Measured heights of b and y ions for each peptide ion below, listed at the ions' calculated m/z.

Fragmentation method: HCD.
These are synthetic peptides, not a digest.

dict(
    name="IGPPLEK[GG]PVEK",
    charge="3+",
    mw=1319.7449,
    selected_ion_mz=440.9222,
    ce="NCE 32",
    mz=[472.277, 1053.594, 575.827, 527.301, 365.218, 714.414, 276.155, 147.113, 171.113, 843.457, 956.541, 236.642, 375.224, 268.166, 478.302, 604.338, 607.345, 357.711, 478.774, 849.483],
    abundance=[999, 539, 450, 330, 260, 250, 230, 180, 180, 180, 140, 120, 110, 70, 60, 50, 50, 30, 20, 20],
    label=["y4", "y8", "y9++", "y8++", "b4", "y5", "y2", "y1", "b2", "y6", "y7", "y4++", "y3", "b3", "b5", "y10++", "b6", "y5++", "y7++", "b7"]
)

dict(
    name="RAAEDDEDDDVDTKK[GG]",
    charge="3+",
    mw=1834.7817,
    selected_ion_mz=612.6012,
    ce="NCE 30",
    mz=[605.325, 658.279, 1132.402, 787.322, 490.298, 543.252, 704.394, 428.225, 902.349, 819.421, 261.156, 389.251, 1017.376, 299.183, 934.448, 788.324, 1049.475, 566.705, 394.164, 451.678, 509.191, 352.701, 228.146, 525.241, 329.643, 769.310, 410.214, 467.727, 1231.471, 1346.498, 272.130],
    abundance=[999, 679, 490, 410, 340, 300, 270, 260, 230, 180, 160, 150, 130, 120, 120, 110, 80, 70, 60, 60, 60, 50, 40, 40, 30, 30, 20, 20, 20, 20, 10],
    label=["y4", "b6", "b10", "b7", "y3", "b5", "y5", "b4", "b8", "y6", "y1", "y2", "b9", "b3", "y7", "b14++", "y8", "b10++", "b7++", "b8++", "b9++", "y5++", "b2", "y8++", "b6++", "y12++", "y6++", "y7++", "b11", "b12", "b5++"]
)

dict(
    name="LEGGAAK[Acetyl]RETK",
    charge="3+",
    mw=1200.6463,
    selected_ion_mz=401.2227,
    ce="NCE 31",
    mz=[480.267, 774.447, 248.160, 544.788, 703.410, 423.246, 387.727, 451.756, 147.113, 243.134, 533.304, 845.484, 902.505, 959.527, 352.208, 377.203],
    abundance=[999, 320, 280, 250, 230, 210, 200, 190, 170, 150, 110, 90, 60, 40, 20, 20],
    label=["y9++", "y6", "y2", "y10++", "y5", "y7++", "y6++", "y8++", "y1", "b2", "y4", "y7", "y8", "y9", "y5++", "y3"]
)

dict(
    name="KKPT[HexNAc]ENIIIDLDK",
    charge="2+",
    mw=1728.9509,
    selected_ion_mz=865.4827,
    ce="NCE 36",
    mz=[262.140, 257.197, 603.335, 716.419, 147.113, 490.251, 375.224, 943.546, 1072.589],
    abundance=[999, 918, 918, 837, 810, 783, 729, 621, 270],
    label=["y2", "b2", "y5", "y6", "y1", "y4", "y3", "y8", "y9"]
)

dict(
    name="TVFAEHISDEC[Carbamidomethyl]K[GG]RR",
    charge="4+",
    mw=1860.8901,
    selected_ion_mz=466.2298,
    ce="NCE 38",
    mz=[589.291, 532.749, 657.820, 431.719, 438.883, 722.341, 757.860, 175.119, 201.123, 367.198, 505.576, 489.233, 862.431, 443.227],
    abundance=[999, 909, 699, 639, 440, 440, 350, 320, 260, 140, 110, 100, 60, 40],
    label=["y8++", "y7++", "y9++", "y5++", "y9+++", "y10++", "y11++", "y1", "b2", "y4++", "y11+++", "y6++", "y5", "b8++"]
)

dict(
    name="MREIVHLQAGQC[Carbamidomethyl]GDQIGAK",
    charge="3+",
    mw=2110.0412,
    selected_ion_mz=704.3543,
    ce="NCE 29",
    mz=[504.276, 383.705, 1104.510, 1033.473, 539.795, 766.403, 440.247, 862.404, 798.375, 629.344, 848.393, 632.335, 879.487, 275.171, 1232.569, 741.860, 568.306, 688.362, 516.314, 673.330, 147.113, 712.350, 947.457, 982.975, 918.946, 976.452, 1007.545, 616.788, 388.255, 740.861, 1345.653, 218.150, 912.457, 424.700, 530.276, 1135.604, 288.149, 631.341, 791.394],
    abundance=[999, 749, 559, 490, 460, 450, 400, 400, 340, 310, 300, 290, 250, 230, 180, 170, 150, 140, 120, 120, 110, 110, 110, 100, 90, 80, 80, 70, 60, 60, 60, 50, 40, 30, 30, 30, 20, 20, 20],
    label=["b8++", "b6++", "y11", "y10", "b9++", "b6", "b7++", "b15++", "b14++", "b5", "y8", "b11++", "b7", "y3", "y12", "y14++", "b10++", "y7", "y5", "y13++", "y1", "b12++", "b17++", "b18++", "b16++", "y9", "b8", "y12++", "y4", "b13++", "y13", "y2", "y17++", "y8++", "b4", "b10", "b2", "y6", "y15++"]
)